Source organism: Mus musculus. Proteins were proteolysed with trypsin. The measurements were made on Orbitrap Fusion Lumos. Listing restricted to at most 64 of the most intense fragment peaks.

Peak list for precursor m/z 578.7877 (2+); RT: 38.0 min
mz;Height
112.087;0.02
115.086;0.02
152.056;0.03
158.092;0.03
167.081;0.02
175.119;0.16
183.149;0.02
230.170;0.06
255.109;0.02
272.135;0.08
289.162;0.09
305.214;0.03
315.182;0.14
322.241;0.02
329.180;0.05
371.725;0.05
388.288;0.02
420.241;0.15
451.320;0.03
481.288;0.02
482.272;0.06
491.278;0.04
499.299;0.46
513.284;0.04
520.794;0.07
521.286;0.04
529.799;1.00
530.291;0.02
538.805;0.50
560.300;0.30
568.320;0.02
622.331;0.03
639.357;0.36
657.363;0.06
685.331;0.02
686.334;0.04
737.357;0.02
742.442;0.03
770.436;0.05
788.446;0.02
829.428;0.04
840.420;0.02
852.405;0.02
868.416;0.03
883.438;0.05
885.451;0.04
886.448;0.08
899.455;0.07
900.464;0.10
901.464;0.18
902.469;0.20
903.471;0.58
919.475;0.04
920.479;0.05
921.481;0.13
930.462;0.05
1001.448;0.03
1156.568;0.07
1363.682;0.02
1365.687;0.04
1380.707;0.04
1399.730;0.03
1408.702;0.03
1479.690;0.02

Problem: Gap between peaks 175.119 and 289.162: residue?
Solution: Taking the difference yields 114.043, in agreement with asparagine (N), residue mass 114.043.

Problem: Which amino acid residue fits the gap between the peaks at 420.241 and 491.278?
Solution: The gap amounts to 71.037; the matching residue is alanine (A) at residue mass 71.037.

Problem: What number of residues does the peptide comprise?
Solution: Residue count: 7.

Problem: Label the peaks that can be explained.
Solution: 175.12: y1; 289.16: y2; 499.30: y4; 420.24: b1; 491.28: b2; 868.42: b5; 158.09: y1-NH3; 272.14: y2-NH3; 481.29: y4-H2O; 482.27: y4-NH3; 568.32: y5-H3PO4; 639.36: y6-H3PO4; 560.30: b3-H3PO4; 770.44: b5-H3PO4; 840.42: a5; 529.80: precursor-H3PO4²⁺; 1156.57: precursor; 112.09: immonium R-NH3; 305.21: tag ion

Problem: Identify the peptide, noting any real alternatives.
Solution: [+304.2071]-DAS[+79.9663]PINR, probability 0.99

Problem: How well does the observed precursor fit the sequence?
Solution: From the calculated m/z, 578.7878, an error of -0.1 ppm follows.

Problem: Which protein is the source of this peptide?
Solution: Serine/threonine-protein kinase PRP4 homolog (Prp4k, Q61136), residues 429 to 435; the same sequence is also encoded elsewhere (other genes: 1).